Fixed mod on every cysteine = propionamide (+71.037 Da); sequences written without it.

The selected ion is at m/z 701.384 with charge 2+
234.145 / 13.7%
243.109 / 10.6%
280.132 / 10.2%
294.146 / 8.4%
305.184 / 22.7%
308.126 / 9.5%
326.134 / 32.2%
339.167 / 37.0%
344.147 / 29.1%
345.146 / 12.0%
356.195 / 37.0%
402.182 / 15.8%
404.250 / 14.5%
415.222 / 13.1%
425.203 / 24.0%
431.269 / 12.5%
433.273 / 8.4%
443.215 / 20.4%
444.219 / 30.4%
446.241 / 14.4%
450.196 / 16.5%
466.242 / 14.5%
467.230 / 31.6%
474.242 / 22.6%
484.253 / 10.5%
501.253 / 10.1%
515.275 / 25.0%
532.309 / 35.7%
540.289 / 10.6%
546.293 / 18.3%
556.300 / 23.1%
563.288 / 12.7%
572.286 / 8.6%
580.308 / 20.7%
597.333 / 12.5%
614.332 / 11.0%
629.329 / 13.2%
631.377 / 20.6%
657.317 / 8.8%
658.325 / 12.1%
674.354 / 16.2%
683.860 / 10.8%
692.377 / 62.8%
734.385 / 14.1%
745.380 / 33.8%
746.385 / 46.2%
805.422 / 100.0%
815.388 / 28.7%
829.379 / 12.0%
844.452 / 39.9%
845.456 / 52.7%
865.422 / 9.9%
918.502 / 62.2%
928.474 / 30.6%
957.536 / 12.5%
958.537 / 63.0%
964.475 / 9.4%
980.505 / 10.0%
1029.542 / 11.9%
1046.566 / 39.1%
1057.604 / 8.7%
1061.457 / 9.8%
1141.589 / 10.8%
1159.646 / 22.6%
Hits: {"QNLQLCVQVASK": "50%", "QNLQICVQVASK": "50%"}
Peak identities, assuming the first:
234.15 y2
243.11 b2
305.18 y3
339.17 b3-17
356.20 b3
402.18 int(CVQ)
404.25 y4
466.24 b4-18
467.23 b4-17
484.25 b4
515.28 y5-17
532.31 y5
580.31 b5-17
597.33 b5
631.38 y6
692.38 prec-18(2+)
805.42 y7
918.50 y8
980.51 b8-18
1029.54 y9-17
1046.57 y9
1159.65 y10

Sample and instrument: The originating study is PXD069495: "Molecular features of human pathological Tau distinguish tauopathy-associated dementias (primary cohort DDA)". Taxonomy: Homo sapiens. Conditions of this sample: material: cerebral cortex; clinical group: Alzheimer disease; extract: sarkosyl-insoluble fraction. Digestion: trypsin. Instrument used: timsTOF Pro.